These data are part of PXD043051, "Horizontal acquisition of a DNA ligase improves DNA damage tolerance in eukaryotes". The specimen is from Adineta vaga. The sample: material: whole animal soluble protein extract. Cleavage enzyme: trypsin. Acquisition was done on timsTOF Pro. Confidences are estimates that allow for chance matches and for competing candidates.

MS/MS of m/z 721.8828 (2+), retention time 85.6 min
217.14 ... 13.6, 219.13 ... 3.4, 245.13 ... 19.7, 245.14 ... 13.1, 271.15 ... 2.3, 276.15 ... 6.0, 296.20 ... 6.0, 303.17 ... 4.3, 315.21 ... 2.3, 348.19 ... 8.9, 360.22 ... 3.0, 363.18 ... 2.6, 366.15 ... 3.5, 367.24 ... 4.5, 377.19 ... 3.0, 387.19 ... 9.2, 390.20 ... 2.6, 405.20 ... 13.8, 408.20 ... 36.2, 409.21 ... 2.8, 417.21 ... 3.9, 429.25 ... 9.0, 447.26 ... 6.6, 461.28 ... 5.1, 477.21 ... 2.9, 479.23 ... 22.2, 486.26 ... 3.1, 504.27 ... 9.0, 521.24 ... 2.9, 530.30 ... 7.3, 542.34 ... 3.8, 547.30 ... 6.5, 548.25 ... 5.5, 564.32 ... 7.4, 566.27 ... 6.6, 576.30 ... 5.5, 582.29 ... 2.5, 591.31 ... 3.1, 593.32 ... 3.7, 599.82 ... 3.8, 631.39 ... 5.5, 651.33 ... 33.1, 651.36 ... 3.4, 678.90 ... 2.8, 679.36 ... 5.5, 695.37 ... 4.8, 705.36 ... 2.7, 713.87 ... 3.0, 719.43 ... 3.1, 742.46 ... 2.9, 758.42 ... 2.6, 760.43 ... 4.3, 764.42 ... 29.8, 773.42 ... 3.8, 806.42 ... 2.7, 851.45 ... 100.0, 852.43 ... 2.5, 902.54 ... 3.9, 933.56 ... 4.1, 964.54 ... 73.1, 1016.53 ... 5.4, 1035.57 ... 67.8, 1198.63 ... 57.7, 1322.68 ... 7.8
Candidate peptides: {"MLYALSLFVEEK": "tentative, 50%", "MLYALSIFVEEK": "tentative, 50%"}
Mass alone cannot separate the I and L versions.
Observed mass: 1441.751 Da
Peaks accounted for under the best match:
y2: 276.15
y3: 405.20
y4: 504.27
y5: 651.33
y6: 764.42
y7: 851.45
y8: 964.54
y9: 1035.57
y10: 1198.63
y10++: 599.82
b2: 245.13
b3: 408.20
b4: 479.23
b6: 679.36
y3-H2O: 387.19
y4-H2O: 486.26
y10-NH3++: 591.31
a2: 217.14
int LYA: 348.19
int SLFV: 447.26
int LYAL: 461.28